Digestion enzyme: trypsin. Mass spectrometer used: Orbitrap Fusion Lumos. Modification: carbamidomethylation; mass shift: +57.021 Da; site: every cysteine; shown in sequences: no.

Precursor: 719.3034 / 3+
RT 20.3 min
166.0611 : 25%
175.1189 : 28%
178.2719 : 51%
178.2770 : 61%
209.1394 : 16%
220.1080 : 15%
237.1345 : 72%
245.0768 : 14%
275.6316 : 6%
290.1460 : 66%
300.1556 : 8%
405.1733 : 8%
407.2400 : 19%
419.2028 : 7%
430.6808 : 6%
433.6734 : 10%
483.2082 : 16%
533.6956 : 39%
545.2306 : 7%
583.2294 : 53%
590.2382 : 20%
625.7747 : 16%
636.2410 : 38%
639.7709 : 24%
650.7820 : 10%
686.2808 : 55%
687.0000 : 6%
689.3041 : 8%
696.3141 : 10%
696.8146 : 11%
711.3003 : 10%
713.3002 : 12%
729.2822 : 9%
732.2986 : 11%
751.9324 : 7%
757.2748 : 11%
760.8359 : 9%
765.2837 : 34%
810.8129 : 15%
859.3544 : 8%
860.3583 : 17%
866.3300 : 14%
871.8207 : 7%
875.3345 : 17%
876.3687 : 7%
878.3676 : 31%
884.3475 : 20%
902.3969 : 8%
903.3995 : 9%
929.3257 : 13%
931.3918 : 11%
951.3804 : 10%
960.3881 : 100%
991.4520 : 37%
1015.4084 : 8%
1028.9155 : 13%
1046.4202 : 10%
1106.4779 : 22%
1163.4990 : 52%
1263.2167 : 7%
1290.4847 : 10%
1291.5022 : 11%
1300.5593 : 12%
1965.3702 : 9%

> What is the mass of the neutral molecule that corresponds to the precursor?
2154.888 Da, obtained as 3 × (m/z − 1.00728).

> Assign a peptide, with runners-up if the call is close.
#1 VHK[+42.0106]ECCHGDLLECADDR 0.90

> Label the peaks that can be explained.
175.1189	y1
209.1394	a2
237.1345	b2
290.1460	y2
300.1556	K[+42.0106]E internal
405.1733	y3
407.2400	b3
430.6808	y7-H2O++
545.2306	y9-NH3++
583.2294	b9++
636.2410	y5
639.7709	b10++
650.7820	y11++
686.2808	y16+++
696.3141	b5
713.3002	parent-H2O+++
760.8359	b12++
765.2837	y6
810.8129	y13++
860.3583	y7-H2O
866.3300	y14-H2O++
875.3345	y14++
876.3687	b14++
878.3676	y7
951.3804	y15-H2O++
960.3881	y15++
991.4520	y8
1028.9155	y16++
1106.4779	y9
1163.4990	y10
1300.5593	y11